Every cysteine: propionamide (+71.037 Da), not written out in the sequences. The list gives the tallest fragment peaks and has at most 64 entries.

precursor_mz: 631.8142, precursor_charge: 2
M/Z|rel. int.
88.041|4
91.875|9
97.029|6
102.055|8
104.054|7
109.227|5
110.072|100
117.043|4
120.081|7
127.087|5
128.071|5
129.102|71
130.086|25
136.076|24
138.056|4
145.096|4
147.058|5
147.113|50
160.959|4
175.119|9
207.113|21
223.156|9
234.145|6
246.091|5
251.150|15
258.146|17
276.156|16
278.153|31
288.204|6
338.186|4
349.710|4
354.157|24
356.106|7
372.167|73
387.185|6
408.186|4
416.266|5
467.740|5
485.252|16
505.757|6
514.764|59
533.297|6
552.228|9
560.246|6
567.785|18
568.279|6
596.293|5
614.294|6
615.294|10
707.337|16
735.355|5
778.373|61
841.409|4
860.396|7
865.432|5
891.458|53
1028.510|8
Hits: {"AYHLACKEEK": "confident, 99%"}
Elemental formula: C55H87N15O17S | Mass error: +1.1 ppm | Explained intensity: 76% | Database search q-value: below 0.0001 | Taxon: Homo sapiens | Order taken from the database: K7-E8
Identified fragments: 102.055 is imm E | 110.072 is imm H | 129.102 is y1-18 | 130.086 is y1-17 | 136.076 is imm Y | 147.113 is y1 | 207.113 is a2 | 223.156 is int HL-28 | 246.091 is int AC | 251.150 is int HL | 258.146 is y2-18 | 276.156 is y2 | 354.157 is b3-18 | 372.167 is b3 | 387.185 is y3-18 | 485.252 is b4 | 505.757 is y8-18^2 | 514.764 is y8^2 | 533.297 is y4 | 596.293 is y9^2 | 707.337 is y5 | 778.373 is y6 | 841.409 is b7-17 | 891.458 is y7 | 1028.510 is y8

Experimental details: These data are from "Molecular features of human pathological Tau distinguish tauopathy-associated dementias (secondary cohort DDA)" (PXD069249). The sample under study is from Homo sapiens. Conditions of this sample: material: brain tissue, Brodmann area 39; extract: sarkosyl-insoluble fraction; clinical group: Pick's disease. Enzymatic digestion was performed using trypsin. Spectra from Q Exactive HF, fragmentation method HCD.